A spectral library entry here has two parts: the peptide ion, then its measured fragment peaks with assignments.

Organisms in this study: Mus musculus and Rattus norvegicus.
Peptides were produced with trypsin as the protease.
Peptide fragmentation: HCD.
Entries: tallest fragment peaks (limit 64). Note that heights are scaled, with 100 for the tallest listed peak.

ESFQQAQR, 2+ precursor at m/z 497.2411
[
    picco 865.3927 int. 8
    picco 864.4199 int. 6 <y(7)+>
    picco 805.4144 int. 32
    picco 788.3937 int. 12
    picco 777.3901 int. 13 <y(6)+>
    picco 692.3388 int. 22
    picco 675.3092 int. 8
    picco 674.3184 int. 5
    picco 664.3049 int. 6
    picco 630.3292 int. 28 <y(5)+>
    picco 613.3052 int. 23 <y(5)-NH3+>
    picco 596.2761 int. 11
    picco 577.2747 int. 6
    picco 563.2940 int. 6
    picco 502.2730 int. 46 <y(4)+>
    picco 488.7299 int. 8 <precursor-NH3++>
    picco 488.2329 int. 6 <precursor-H2O++>
    picco 485.2443 int. 11 <y(4)-NH3+>
    picco 484.2611 int. 6 <y(4)-H2O+>
    picco 468.7364 int. 7
    picco 465.2291 int. 5
    picco 464.1916 int. 13
    picco 403.2155 int. 18
    picco 374.2146 int. 33 <y(3)+>
    picco 371.6841 int. 5
    picco 363.1681 int. 7 <internal-SFQ>
    picco 346.1412 int. 8 <b(3)-H2O+>
    picco 328.1271 int. 5
    picco 306.6635 int. 7
    picco 303.1763 int. 14 <y(2)+>
    picco 302.3743 int. 12
    picco 300.1350 int. 6
    picco 286.1499 int. 6 <y(2)-NH3+>
    picco 276.1334 int. 9 <internal-FQ>
    picco 217.0807 int. 8 <b(2)+>
    picco 211.9058 int. 9
    picco 211.8825 int. 10
    picco 207.1124 int. 9
    picco 200.1024 int. 6 <internal-QA>
    picco 199.0707 int. 13 <b(2)-H2O+>
    picco 189.0867 int. 10 <a(2)+>
    picco 189.0682 int. 16
    picco 186.0868 int. 6
    picco 175.1186 int. 40 <y(1)+>
    picco 173.1277 int. 5
    picco 173.0562 int. 7
    picco 171.0760 int. 9
    picco 165.1024 int. 7
    picco 161.0735 int. 24
    picco 155.0801 int. 6
    picco 147.1124 int. 21
    picco 141.0654 int. 9
    picco 136.0754 int. 7
    picco 130.0857 int. 13
    picco 129.1020 int. 43
    picco 129.0658 int. 8
    picco 127.0864 int. 7
    picco 126.0543 int. 9
    picco 120.0806 int. 100 <imm F>
    picco 113.0710 int. 43
    picco 110.0713 int. 19
    picco 104.0530 int. 9
    picco 102.0549 int. 13 <a(1)+>
    picco 101.0710 int. 12 <imm Q>
]
How sure: 0.99

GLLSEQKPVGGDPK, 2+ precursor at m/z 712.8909
[
    picco 1254.6566 int. 4 <y(12)+>
    picco 1214.6171 int. 12
    picco 1181.6118 int. 35 <b(12)+>
    picco 1177.5918 int. 4
    picco 1141.5797 int. 10 <y(11)+>
    picco 1113.5767 int. 5
    picco 1093.5912 int. 5
    picco 984.5347 int. 23
    picco 952.5550 int. 4 <b(9)+>
    picco 925.5002 int. 6 <y(9)+>
    picco 898.4219 int. 8
    picco 868.4850 int. 6
    picco 811.3847 int. 4
    picco 800.4641 int. 6
    picco 797.4546 int. 6 <y(8)+>
    picco 758.4437 int. 4
    picco 704.3713 int. 7 <precursor-NH3++>
    picco 703.8810 int. 6 <precursor-H2O++>
    picco 699.3703 int. 6
    picco 695.3931 int. 12
    picco 669.3523 int. 26 <y(7)+>
    picco 664.3315 int. 5
    picco 663.3137 int. 4
    picco 630.3492 int. 6
    picco 627.8318 int. 9 <y(12)++>
    picco 615.1372 int. 5
    picco 607.8180 int. 4
    picco 571.2853 int. 4 <y(11)++>
    picco 554.2886 int. 8 <y(6)-H2O+>
    picco 550.2569 int. 5
    picco 492.7702 int. 5
    picco 473.2336 int. 6 <y(5)+>
    picco 441.2362 int. 5
    picco 426.1972 int. 11 <internal-PVGGD>
    picco 423.2221 int. 5
    picco 359.1915 int. 4 <y(3)+>
    picco 354.1746 int. 8
    picco 345.1406 int. 6 <internal-SEQ>
    picco 338.1781 int. 4
    picco 312.1895 int. 8
    picco 302.3903 int. 10
    picco 297.1905 int. 7
    picco 284.1957 int. 6 <b(3)+>
    picco 257.1607 int. 6 <internal-QK>
    picco 251.1484 int. 5
    picco 248.1599 int. 9
    picco 244.1650 int. 100 <y(2)+>
    picco 240.1332 int. 10
    picco 226.1552 int. 15 <y(2)-H2O+>
    picco 226.1192 int. 12
    picco 211.1432 int. 13
    picco 201.1222 int. 5 <internal-LS>
    picco 197.1275 int. 5 <internal-PV>
    picco 183.1489 int. 22
    picco 175.1190 int. 7
    picco 171.1121 int. 9 <b(2)+>
    picco 147.1126 int. 18 <y(1)+>
    picco 143.1176 int. 8 <a(2)+>
    picco 141.1016 int. 4
    picco 130.0860 int. 7 <y(1)-NH3+>
    picco 129.1021 int. 41 <y(1)-H2O+>
    picco 115.0866 int. 4
    picco 110.0708 int. 6
    picco 101.0708 int. 8 <imm Q>
]
How sure: 0.99

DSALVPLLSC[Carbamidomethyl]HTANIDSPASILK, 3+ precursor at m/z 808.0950
[
    picco 1406.6974 int. 13
    picco 1401.7051 int. 11
    picco 1335.6935 int. 9
    picco 1302.6479 int. 29
    picco 1229.6710 int. 16 <y(12)+>
    picco 1222.5800 int. 19
    picco 1201.5969 int. 22
    picco 1128.6111 int. 15 <y(11)+>
    picco 1088.5165 int. 30
    picco 1078.5615 int. 25
    picco 1057.5811 int. 10 <y(10)+>
    picco 1018.5389 int. 17 <y(19)++>
    picco 1011.5093 int. 10
    picco 994.4722 int. 16
    picco 975.4291 int. 26
    picco 970.4821 int. 9
    picco 969.0114 int. 99 <y(18)++>
    picco 965.4733 int. 19
    picco 959.9939 int. 17 <y(18)-H2O++>
    picco 864.4205 int. 18
    picco 863.9409 int. 9 <y(16)++>
    picco 846.3932 int. 12
    picco 830.4515 int. 15 <y(8)+>
    picco 799.3870 int. 8
    picco 759.4216 int. 12
    picco 752.3975 int. 16
    picco 715.4296 int. 21 <y(7)+>
    picco 708.3476 int. 10 <internal-PLLSC[Carbamidomethyl]H>
    picco 646.3136 int. 18
    picco 628.4004 int. 17 <y(6)+>
    picco 533.2282 int. 9
    picco 486.2512 int. 17 <b(5)+>
    picco 418.2030 int. 9
    picco 387.1859 int. 70 <b(4)+>
    picco 375.2042 int. 13
    picco 359.1927 int. 10 <a(4)+>
    picco 353.2179 int. 9
    picco 324.2283 int. 10 <internal-PLL>
    picco 315.1662 int. 12
    picco 302.3667 int. 13
    picco 297.1548 int. 10
    picco 282.1805 int. 10
    picco 274.1024 int. 100 <b(3)+>
    picco 272.1652 int. 11
    picco 260.1960 int. 23 <y(2)+>
    picco 256.0921 int. 78 <b(3)-H2O+>
    picco 240.1333 int. 13
    picco 238.1199 int. 9
    picco 216.0968 int. 15
    picco 212.3441 int. 10
    picco 211.1437 int. 26
    picco 201.1226 int. 8 <internal-LS>
    picco 185.0547 int. 25 <b(2)-H2O+>
    picco 183.1489 int. 14
    picco 175.1180 int. 22
    picco 169.0971 int. 12 <internal-PA>
    picco 159.1124 int. 14
    picco 159.0904 int. 11
    picco 147.1122 int. 14 <y(1)+>
    picco 136.0755 int. 32
    picco 129.1017 int. 18 <y(1)-H2O+>
    picco 120.0809 int. 26
    picco 110.0712 int. 18 <imm H>
    picco 101.0707 int. 11
]
How sure: 0.99

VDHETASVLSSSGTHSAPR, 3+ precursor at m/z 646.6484
[
    picco 1118.5614 int. 13
    picco 1099.5483 int. 21 <y(11)+>
    picco 986.4640 int. 67 <y(10)+>
    picco 974.5070 int. 29
    picco 951.4606 int. 13
    picco 899.4329 int. 36 <y(9)+>
    picco 875.4442 int. 100
    picco 874.4430 int. 70
    picco 873.4427 int. 27
    picco 862.4230 int. 22 <y(17)++>
    picco 853.9131 int. 14 <y(17)-NH3++>
    picco 839.3781 int. 17
    picco 821.3761 int. 26 <b(8)-H2O+>
    picco 812.4021 int. 24 <y(8)+>
    picco 803.4046 int. 58
    picco 802.4014 int. 28
    picco 798.4022 int. 33
    picco 754.8870 int. 18
    picco 740.3107 int. 21
    picco 725.3636 int. 27 <y(7)+>
    picco 722.2981 int. 18
    picco 719.3665 int. 15
    picco 716.3743 int. 15
    picco 715.3699 int. 12
    picco 668.3445 int. 10 <y(6)+>
    picco 643.3232 int. 10 <y(13)++>
    picco 640.6421 int. 13 <precursor-H2O+++>
    picco 613.6185 int. 11 <y(18)+++>
    picco 606.8214 int. 37
    picco 603.2886 int. 69
    picco 602.2877 int. 67
    picco 582.2498 int. 12 <b(5)+>
    picco 575.6173 int. 32 <y(17)+++ isotope>
    picco 575.2830 int. 26 <y(17)+++>
    picco 569.2836 int. 14
    picco 567.2977 int. 23 <y(5)+>
    picco 550.2774 int. 14 <y(11)++>
    picco 493.7357 int. 31 <y(10)++>
    picco 481.2034 int. 19 <b(4)+>
    picco 476.2334 int. 10
    picco 453.2054 int. 13 <a(4)+>
    picco 430.2405 int. 28 <y(4)+>
    picco 400.1812 int. 17
    picco 382.1726 int. 11
    picco 352.1594 int. 30 <b(3)+>
    picco 343.2083 int. 11 <y(3)+>
    picco 319.1237 int. 15
    picco 314.1706 int. 36
    picco 302.3744 int. 12
    picco 301.1136 int. 27
    picco 284.1536 int. 17 <y(5)++>
    picco 272.1713 int. 18 <y(2)+>
    picco 267.1079 int. 11 <internal-HE>
    picco 226.1171 int. 10
    picco 216.0971 int. 16
    picco 214.0813 int. 13
    picco 187.1434 int. 13
    picco 187.1066 int. 10 <a(2)+>
    picco 185.1273 int. 13
    picco 175.1188 int. 34 <y(1)+>
    picco 175.0704 int. 16
    picco 159.1115 int. 10
    picco 129.1025 int. 20
    picco 110.0713 int. 42 <imm H>
]
How sure: 0.99

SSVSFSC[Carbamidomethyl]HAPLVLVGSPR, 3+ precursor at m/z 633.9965
[
    picco 1272.6031 int. 10 <b(12)+>
    picco 1173.5400 int. 20 <b(11)+>
    picco 1008.6205 int. 26 <y(10)+>
    picco 999.4642 int. 10
    picco 963.3945 int. 21 <b(9)+>
    picco 937.5813 int. 81 <y(9)+>
    picco 900.3975 int. 10
    picco 883.4244 int. 21
    picco 864.4412 int. 9
    picco 851.4954 int. 9
    picco 843.4504 int. 17
    picco 842.4582 int. 16
    picco 813.9235 int. 36 <y(15)++>
    picco 810.3522 int. 13
    picco 789.3339 int. 10
    picco 782.8870 int. 10
    picco 778.3782 int. 11
    picco 770.4001 int. 10 <y(14)++>
    picco 727.4562 int. 22
    picco 726.3437 int. 14
    picco 696.8734 int. 8 <y(13)++>
    picco 690.2618 int. 21
    picco 666.3121 int. 20
    picco 662.2818 int. 9
    picco 628.3781 int. 72 <y(6)+>
    picco 624.8330 int. 10
    picco 591.2328 int. 8
    picco 567.2694 int. 13
    picco 515.2935 int. 88 <y(5)+>
    picco 456.1630 int. 11 <internal-SC[Carbamidomethyl]HA>
    picco 436.2292 int. 12
    picco 416.2242 int. 100 <y(4)+>
    picco 398.2136 int. 10 <y(4)-H2O+>
    picco 302.3916 int. 9
    picco 272.1713 int. 10 <y(2)+>
    picco 256.1280 int. 33 <b(3)-H2O+>
    picco 255.1447 int. 17 <y(2)-NH3+>
    picco 251.1502 int. 11
    picco 242.1502 int. 18
    picco 219.1489 int. 16
    picco 215.1392 int. 18
    picco 213.1599 int. 12 <internal-LV>
    picco 209.1026 int. 8 <internal-HA>
    picco 201.1228 int. 16
    picco 197.1280 int. 10
    picco 187.1433 int. 21
    picco 187.1074 int. 9 <internal-SV>
    picco 185.1644 int. 19 <internal-LV-CO>
    picco 175.1186 int. 28 <y(1)+>
    picco 175.0716 int. 28 <b(2)+>
    picco 173.1281 int. 11
    picco 159.1122 int. 12 <internal-SV-CO>
    picco 157.1328 int. 10
    picco 147.1126 int. 18
    picco 147.0761 int. 23 <a(2)+>
    picco 136.0755 int. 51
    picco 130.0856 int. 9
    picco 129.1021 int. 25
    picco 129.0659 int. 13
    picco 120.0809 int. 42 <imm F>
    picco 110.0714 int. 50 <imm H>
    picco 104.0532 int. 12
    picco 102.0550 int. 22
    picco 101.0712 int. 16
]
How sure: 0.99

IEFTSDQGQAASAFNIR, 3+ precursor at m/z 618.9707
[
    picco 1125.5579 int. 14
    picco 1054.5203 int. 18
    picco 1037.4972 int. 17
    picco 1034.5371 int. 10 <y(10)+>
    picco 977.5149 int. 5 <y(9)+>
    picco 926.4630 int. 70
    picco 899.4973 int. 7
    picco 886.4975 int. 12
    picco 849.4557 int. 48 <y(8)+>
    picco 827.3939 int. 100
    picco 821.3683 int. 5 <b(7)+>
    picco 791.4067 int. 6
    picco 778.4180 int. 53 <y(7)+>
    picco 707.3816 int. 69 <y(6)+>
    picco 693.3159 int. 8
    picco 680.3258 int. 42
    picco 594.2518 int. 5
    picco 593.2920 int. 11
    picco 560.2371 int. 6
    picco 549.3143 int. 31 <y(4)+>
    picco 518.7591 int. 50
    picco 491.2485 int. 7 <b(4)+>
    picco 481.1717 int. 7
    picco 478.2681 int. 14
    picco 443.7535 int. 11
    picco 414.2021 int. 10
    picco 412.2528 int. 8
    picco 402.2453 int. 11 <y(3)+>
    picco 390.2022 int. 8 <b(3)+>
    picco 384.2611 int. 6
    picco 347.2282 int. 9
    picco 329.1910 int. 8
    picco 313.1863 int. 56
    picco 299.1706 int. 10
    picco 297.1190 int. 5
    picco 288.2014 int. 6 <y(2)+>
    picco 249.1230 int. 7
    picco 243.1333 int. 47 <b(2)+>
    picco 234.1443 int. 21
    picco 228.1339 int. 15
    picco 226.1189 int. 8
    picco 221.1286 int. 6
    picco 215.1388 int. 36 <a(2)+>
    picco 213.1597 int. 7
    picco 211.1435 int. 9
    picco 201.1230 int. 8
    picco 200.1387 int. 16
    picco 200.1030 int. 17
    picco 186.0870 int. 14
    picco 185.1646 int. 17
    picco 185.1281 int. 30
    picco 183.1494 int. 8
    picco 183.1129 int. 11
    picco 175.1188 int. 19 <y(1)+>
    picco 159.0746 int. 6
    picco 157.1333 int. 31
    picco 147.1124 int. 11
    picco 136.0756 int. 8
    picco 131.0811 int. 6
    picco 129.1023 int. 15
    picco 129.0657 int. 8
    picco 120.0808 int. 48 <imm F>
    picco 110.0713 int. 6
    picco 101.0712 int. 54 <imm Q>
]
How sure: 0.99